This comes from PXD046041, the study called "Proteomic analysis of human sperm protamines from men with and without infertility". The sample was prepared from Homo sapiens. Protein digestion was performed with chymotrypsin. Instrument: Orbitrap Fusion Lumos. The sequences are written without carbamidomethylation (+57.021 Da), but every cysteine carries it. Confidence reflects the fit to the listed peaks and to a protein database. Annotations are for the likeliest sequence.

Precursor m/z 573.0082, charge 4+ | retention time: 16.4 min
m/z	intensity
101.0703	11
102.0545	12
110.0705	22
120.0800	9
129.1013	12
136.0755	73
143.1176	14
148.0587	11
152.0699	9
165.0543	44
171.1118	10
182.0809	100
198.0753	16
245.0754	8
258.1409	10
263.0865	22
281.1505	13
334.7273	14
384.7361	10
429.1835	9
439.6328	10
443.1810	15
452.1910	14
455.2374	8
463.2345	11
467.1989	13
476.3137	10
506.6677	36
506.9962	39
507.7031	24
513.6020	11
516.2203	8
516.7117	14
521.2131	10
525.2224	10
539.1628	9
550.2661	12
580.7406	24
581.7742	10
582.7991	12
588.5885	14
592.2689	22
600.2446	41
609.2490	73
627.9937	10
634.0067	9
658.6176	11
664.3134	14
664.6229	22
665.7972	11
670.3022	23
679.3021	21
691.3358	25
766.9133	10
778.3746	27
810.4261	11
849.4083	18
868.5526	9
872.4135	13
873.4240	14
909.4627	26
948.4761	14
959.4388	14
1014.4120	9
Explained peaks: 182.0809 y1, 281.1505 y2, 872.4135 y7, 959.4388 y8, 452.1910 b4, 516.7117 b9(2+), 580.7406 b10(2+), 609.2490 b11(2+), 665.7972 b12(2+), 670.3022 b18(3+), 443.1810 b8-H2O(2+), 1014.4120 b9-H2O, 507.7031 b9-H2O(2+), 600.2446 b11-H2O(2+), 102.0545 a1, 143.1176 internal GL-CO, 171.1118 internal GL, 463.2345 internal PEHV, 101.0703 Imm-Q, 110.0705 Imm-H, 136.0755 Imm-Y, 873.4240 y7 M+1
Suggested sequence: EQGHHGQEEQGLSPEHVEVY (confidence 0.90)
Mods: none; Elemental formula: C97H141N29O36; Precursor mass error: -2.5 ppm; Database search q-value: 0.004; Protein match: Protamine-2 (PRM2, P04554); Organism: Homo sapiens; Specificity: one end was not made by the enzyme; Order taken from the database: E1-H4, H5-E9, P14-E18